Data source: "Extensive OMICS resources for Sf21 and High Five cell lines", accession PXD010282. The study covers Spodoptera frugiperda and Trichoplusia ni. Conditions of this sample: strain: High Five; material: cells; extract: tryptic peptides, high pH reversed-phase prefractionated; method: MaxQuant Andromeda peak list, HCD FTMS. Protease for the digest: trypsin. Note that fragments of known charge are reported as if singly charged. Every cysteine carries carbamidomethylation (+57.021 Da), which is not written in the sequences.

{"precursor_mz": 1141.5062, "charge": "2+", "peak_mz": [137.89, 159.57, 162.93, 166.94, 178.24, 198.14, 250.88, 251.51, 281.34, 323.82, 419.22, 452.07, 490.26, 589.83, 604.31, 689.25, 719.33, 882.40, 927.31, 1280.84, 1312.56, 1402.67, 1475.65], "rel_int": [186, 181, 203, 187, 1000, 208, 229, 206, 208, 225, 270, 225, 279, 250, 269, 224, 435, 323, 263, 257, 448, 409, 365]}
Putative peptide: GVSLGETYYDSDIYDNAGTGGK (90%)
Error: -1.9 ppm; Matched intensity: 35%; Bond coverage: 7 of 21; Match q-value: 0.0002
Explained peaks: [(419.22, "y5"), (490.26, "y6"), (604.31, "y7"), (719.33, "y8"), (882.40, "y9"), (1312.56, "y13"), (1475.65, "y14")]